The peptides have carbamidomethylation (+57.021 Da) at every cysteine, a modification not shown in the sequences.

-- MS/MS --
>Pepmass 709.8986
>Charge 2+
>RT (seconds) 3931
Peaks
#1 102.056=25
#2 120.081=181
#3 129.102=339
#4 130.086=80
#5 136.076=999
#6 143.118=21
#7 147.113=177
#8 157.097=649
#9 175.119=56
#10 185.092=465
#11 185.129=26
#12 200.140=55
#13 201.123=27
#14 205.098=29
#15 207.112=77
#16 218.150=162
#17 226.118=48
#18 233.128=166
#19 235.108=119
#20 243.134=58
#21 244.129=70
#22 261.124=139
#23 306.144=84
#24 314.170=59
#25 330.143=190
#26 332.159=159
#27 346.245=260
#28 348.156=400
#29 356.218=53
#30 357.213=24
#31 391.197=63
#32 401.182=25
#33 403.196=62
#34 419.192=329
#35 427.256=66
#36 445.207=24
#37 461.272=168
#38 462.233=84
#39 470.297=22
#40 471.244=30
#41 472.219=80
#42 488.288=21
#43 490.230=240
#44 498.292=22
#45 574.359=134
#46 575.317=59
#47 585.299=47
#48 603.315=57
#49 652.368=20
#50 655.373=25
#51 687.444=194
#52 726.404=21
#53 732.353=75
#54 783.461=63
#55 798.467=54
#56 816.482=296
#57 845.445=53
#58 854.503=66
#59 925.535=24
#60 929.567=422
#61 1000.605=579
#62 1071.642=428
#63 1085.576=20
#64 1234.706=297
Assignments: y1 +K = 147.113, y2 +A = 218.150, y3 +K = 346.245, y4 +D = 461.272, y5 +L = 574.359, y6 +L = 687.444, y7 +E = 816.482, y8 +L = 929.567, y9 +A = 1000.605, y10 +A = 1071.642, y11 +Y = 1234.706, b2 +SP = 185.092, b3 +Y = 348.156, b4 +A = 419.192, b5 +A = 490.230, b6 +L = 603.315, b7 +E = 732.353, b8 +L = 845.445, y1-H2O = 129.102, y1-NH3 = 130.086, y2-H2O = 200.140, y2-NH3 = 201.123, y7-H2O = 798.467, b3-H2O = 330.143, b4-H2O = 401.182, b5-H2O = 472.219, b6-H2O = 585.299, a2 = 157.097, a4 = 391.197, a5 = 462.233, a6 = 575.317, internal AL = 185.129, internal YA-CO = 207.112, internal PY-CO = 233.128, internal YA = 235.108, internal LE = 243.134, internal DK = 244.129, internal PY = 261.124, internal YAA = 306.144, internal ALE = 314.170, internal PYA = 332.159, internal LEL = 356.218, internal LDK = 357.213, internal PYAA = 403.196, internal ALEL = 427.256, internal LLDK = 470.297, internal ELLD = 471.244, immonium E = 102.056, immonium Y = 136.076
Best match: SPYAALELLDKAK (confidence 99%)
Calculated mass: 1417.7817 Da | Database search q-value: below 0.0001

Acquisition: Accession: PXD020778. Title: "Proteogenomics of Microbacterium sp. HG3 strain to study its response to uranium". The sample was obtained from Microbacterium sp. Sample conditions: strain: HG3. Proteins were cut into peptides with trypsin. Data were collected on Q Exactive HF.